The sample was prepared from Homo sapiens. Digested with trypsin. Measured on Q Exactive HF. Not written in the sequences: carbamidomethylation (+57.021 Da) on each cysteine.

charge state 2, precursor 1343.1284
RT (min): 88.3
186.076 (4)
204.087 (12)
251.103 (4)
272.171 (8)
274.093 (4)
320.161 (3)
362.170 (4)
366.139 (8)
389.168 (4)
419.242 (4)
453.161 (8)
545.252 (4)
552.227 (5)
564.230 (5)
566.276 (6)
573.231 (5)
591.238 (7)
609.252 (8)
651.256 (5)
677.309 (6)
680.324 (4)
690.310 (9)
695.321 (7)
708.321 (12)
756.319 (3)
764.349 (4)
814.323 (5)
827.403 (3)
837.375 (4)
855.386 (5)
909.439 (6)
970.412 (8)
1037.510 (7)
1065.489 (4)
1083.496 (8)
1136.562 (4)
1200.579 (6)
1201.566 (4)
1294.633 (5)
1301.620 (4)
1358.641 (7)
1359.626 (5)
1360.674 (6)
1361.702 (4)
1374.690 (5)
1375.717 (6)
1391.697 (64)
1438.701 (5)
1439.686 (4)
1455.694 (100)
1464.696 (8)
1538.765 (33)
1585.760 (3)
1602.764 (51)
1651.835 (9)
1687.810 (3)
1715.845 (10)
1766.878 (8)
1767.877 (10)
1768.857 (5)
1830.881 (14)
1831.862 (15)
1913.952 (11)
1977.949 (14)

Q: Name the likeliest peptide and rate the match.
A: GVYSSDVFDIFPGTYQTLEM[Oxidation]FPR
Match confidence: 0.99
Runners-up: none close

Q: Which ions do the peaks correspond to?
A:
1455.694  y12
1391.697  y12-CH4SO
1602.764  y13
1538.765  y13-CH4SO
1977.949  y16
1830.881  y15
708.321  b7
1913.952  y16-CH4SO
1715.845  y14
1767.877  y15-CH4SO iso1
690.310  b7-H2O
609.252  b6
272.171  y2
1766.878  y15-CH4SO
1083.496  b10
970.412  b9
453.161  int YSSD
1358.641  y11
1037.510  y8
695.321  y5
591.238  b6-H2O
566.276  y4
909.439  y7
1200.579  y9
677.309  y5-H2O
855.386  b8
1065.489  b10-H2O
419.242  y3
389.168  int SSDV
680.324  a7
251.103  int YS
362.170  int DVF
837.375  b8-H2O
1301.620  y10
320.161  b3